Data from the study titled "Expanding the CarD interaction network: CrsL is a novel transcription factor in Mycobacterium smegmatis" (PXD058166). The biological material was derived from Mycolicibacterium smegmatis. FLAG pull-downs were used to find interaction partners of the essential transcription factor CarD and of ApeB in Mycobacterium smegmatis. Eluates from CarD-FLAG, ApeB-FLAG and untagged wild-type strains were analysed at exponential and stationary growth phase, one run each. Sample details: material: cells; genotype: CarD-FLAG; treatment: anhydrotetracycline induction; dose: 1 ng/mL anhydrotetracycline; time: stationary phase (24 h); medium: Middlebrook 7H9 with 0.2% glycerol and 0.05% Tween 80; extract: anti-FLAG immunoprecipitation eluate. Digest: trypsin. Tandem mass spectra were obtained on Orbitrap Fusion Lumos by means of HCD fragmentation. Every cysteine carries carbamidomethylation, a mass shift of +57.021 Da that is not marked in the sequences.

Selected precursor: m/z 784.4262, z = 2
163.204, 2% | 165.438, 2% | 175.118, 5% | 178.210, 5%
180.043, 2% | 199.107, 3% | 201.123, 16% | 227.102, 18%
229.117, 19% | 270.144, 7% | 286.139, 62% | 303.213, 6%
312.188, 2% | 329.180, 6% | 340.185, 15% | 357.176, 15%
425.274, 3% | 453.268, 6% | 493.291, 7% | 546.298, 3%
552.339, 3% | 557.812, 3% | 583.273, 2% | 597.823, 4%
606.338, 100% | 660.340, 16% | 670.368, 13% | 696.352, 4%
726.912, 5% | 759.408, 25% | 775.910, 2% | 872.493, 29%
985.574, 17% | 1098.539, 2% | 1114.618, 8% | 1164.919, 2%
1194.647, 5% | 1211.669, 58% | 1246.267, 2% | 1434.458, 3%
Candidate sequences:
1. DLGAPEIIVNNEKR, probability 99%
Modifications: none | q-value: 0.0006 | Protein match: DNA-directed RNA polymerase subunit beta' (rpoC, A0QS66) | Species: Mycolicibacterium smegmatis | Observed mass: 1566.838 Da | Termini: one end was not made by the enzyme | Order taken from the database: N11-E12
Fragment annotation:
m/z 175.118: y1
m/z 199.107: PE-CO internal
m/z 201.123: a2
m/z 227.102: PE internal
m/z 229.117: b2
m/z 286.139: b3
m/z 303.213: y2
m/z 329.180: a4
m/z 340.185: PEI internal
m/z 357.176: b4
m/z 453.268: PEII internal
m/z 493.291: y8++
m/z 546.298: y4
m/z 552.339: PEIIV internal
m/z 557.812: y9++
m/z 583.273: b6
m/z 597.823: y10-NH3++
m/z 606.338: y10++
m/z 660.340: y5
m/z 670.368: y12++
m/z 696.352: b7
m/z 726.912: y13++
m/z 759.408: y6
m/z 775.910: parent-NH3++
m/z 872.493: y7
m/z 985.574: y8
m/z 1114.618: y9
m/z 1194.647: y10-NH3
m/z 1211.669: y10